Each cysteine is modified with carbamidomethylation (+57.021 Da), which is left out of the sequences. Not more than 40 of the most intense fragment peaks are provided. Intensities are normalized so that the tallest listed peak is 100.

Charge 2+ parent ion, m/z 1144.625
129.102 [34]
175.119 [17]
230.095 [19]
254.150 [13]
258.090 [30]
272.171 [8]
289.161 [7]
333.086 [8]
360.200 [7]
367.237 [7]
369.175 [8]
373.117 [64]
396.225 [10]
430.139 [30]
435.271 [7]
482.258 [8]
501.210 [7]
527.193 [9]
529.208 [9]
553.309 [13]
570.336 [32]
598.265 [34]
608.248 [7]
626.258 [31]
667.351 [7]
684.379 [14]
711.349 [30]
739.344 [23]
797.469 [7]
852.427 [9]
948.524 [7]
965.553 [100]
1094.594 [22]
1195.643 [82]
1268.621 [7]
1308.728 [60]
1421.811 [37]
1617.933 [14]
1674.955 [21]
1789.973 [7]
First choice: LKPCDGPVLITEPALNPLANR
Certainty: 98%
Could also be: n/a
Formula: C101H170N28O30S
Matched intensity: 80%
Cleavages seen: 14 of 20
Precursor neutral mass: 2287.235 Da
Order taken from the database: L1-C4, P7-V8, P13-A14, P17-L18
Fragment annotation: 175.119 = y1 | 230.095 = int. PC-CO | 254.150 = int. GPV | 258.090 = int. PC | 289.161 = y2 | 333.086 = int. CDG | 360.200 = y3 | 367.237 = int. GPVL | 369.175 = int. DGPV | 373.117 = int. PCD | 396.225 = int. PALN | 430.139 = int. PCDG | 501.210 = int. KPCD | 527.193 = int. PCDGP | 553.309 = y5-NH3 | 570.336 = y5 | 626.258 = int. PCDGPV | 667.351 = y6-NH3 | 684.379 = y6 | 797.469 = y7 | 948.524 = y9-NH3 | 965.553 = y9 | 1094.594 = y10 | 1195.643 = y11 | 1308.728 = y12 | 1421.811 = y13 | 1617.933 = y15 | 1674.955 = y16 | 1789.973 = y17

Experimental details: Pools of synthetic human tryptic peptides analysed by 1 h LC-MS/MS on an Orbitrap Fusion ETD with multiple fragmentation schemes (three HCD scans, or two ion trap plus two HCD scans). Experimental condition: run type: standard. MS2 fragmentation method: HCD. Origin: chemical peptide synthesis.